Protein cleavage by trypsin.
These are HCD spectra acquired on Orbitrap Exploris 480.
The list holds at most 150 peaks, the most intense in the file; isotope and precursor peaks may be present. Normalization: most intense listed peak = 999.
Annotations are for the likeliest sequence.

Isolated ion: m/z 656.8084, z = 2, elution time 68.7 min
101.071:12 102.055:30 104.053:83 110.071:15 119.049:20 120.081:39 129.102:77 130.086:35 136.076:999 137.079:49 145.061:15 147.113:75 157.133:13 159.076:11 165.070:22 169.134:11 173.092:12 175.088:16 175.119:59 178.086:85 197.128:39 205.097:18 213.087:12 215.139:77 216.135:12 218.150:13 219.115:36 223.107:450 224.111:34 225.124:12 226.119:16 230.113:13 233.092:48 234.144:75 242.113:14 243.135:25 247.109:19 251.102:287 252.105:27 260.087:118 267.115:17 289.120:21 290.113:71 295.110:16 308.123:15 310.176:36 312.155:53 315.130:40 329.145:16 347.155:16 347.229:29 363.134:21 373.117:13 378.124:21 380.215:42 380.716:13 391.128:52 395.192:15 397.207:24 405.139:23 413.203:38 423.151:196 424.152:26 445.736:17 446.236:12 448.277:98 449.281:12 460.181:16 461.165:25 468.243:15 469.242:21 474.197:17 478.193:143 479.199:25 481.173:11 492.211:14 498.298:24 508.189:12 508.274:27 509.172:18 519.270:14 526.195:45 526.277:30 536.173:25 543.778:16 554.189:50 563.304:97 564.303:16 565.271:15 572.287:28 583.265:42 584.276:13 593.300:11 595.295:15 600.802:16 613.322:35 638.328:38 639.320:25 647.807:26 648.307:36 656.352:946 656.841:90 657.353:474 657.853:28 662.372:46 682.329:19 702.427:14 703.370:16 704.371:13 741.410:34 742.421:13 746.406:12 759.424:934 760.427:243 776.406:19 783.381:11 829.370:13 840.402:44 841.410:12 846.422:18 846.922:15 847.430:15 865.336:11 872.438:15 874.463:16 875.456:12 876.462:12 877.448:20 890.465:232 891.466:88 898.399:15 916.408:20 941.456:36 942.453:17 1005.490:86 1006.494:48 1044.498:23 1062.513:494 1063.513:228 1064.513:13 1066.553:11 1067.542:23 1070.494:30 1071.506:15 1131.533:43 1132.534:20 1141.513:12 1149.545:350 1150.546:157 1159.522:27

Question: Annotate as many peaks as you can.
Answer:
147.11: y1
234.14: y2
347.23: y3
448.28: y4
563.30: y5
662.37: y6
759.42: y7
380.22: y7(2+)
890.47: y8
445.74: y8(2+)
1005.49: y9
1062.51: y10
1149.55: y11
251.10: b2
308.12: b3
423.15: b4
554.19: b5
865.34: b8
129.10: y1-18
130.09: y1-17
216.14: y2-18
741.41: y7-18
1044.50: y10-18
1131.53: y11-18
233.09: b2-18
290.11: b3-18
405.14: b4-18
223.11: a2
526.20: a5
647.81: parent-18(2+)
145.06: internal-SG
169.13: internal-PV-28
197.13: internal-PV
215.14: internal-TL
260.09: internal-SGD
312.16: internal-PVD
391.13: internal-SGDM
413.20: internal-PVDT
613.32: internal-PVDTLS
104.05: immonium M
136.08: immonium Y
137.08: immonium Y+i
224.11: a2+i
252.11: b2+i
380.72: y7(2+)+i
424.15: b4+i
446.24: y8(2+)+i
449.28: y4+i
564.30: y5+i
648.31: parent-18(2+)+i
760.43: y7+i
891.47: y8+i
1006.49: y9+i
1063.51: y10+i
1064.51: y10+2i
1132.53: y11-18+i
1150.55: y11+i

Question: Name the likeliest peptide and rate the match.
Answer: {"YSGDMPVDTLSK": "99%"}

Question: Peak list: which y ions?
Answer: y1, y2, y3, y4, y5, y6, y7, y8, y9, y10 and y11.

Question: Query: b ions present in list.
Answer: b2, b3, b4, b5 and b8.

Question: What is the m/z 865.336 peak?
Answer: m/z 865.336 is b8: the first 8 residues (YSGDMPVD), charge 1+.